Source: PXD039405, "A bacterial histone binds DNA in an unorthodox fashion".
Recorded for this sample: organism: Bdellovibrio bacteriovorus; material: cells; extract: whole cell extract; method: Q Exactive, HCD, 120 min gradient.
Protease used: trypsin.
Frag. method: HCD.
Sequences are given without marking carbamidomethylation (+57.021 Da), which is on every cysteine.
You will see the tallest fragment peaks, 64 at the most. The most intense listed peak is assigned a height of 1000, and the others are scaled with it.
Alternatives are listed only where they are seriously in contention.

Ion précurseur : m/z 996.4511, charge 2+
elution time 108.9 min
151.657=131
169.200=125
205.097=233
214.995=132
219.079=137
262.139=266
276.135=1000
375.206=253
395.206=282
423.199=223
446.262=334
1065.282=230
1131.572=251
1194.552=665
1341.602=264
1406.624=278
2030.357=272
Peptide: GFAFVEM(ox)SSDSEATAAIDK (confidence 90%)
Modifications: oxidation on M7
Monoisotopic mass: 1990.8830 Da
Error: +2.3 ppm
Matched intensity: 70%
Protein match: RNA-binding protein (rbp, Q6MQY2)
Protein positions: 45-63
Organism: Bdellovibrio bacteriovorus
Neutral mass: 1990.888 Da
Interpreted peaks: 205.097 = b2; 262.139 = y2; 276.135 = b3; 395.206 = a4; 423.199 = b4; 446.262 = y4; 1194.552 = y12; 1341.602 = y13; 1406.624 = y14-CH4SO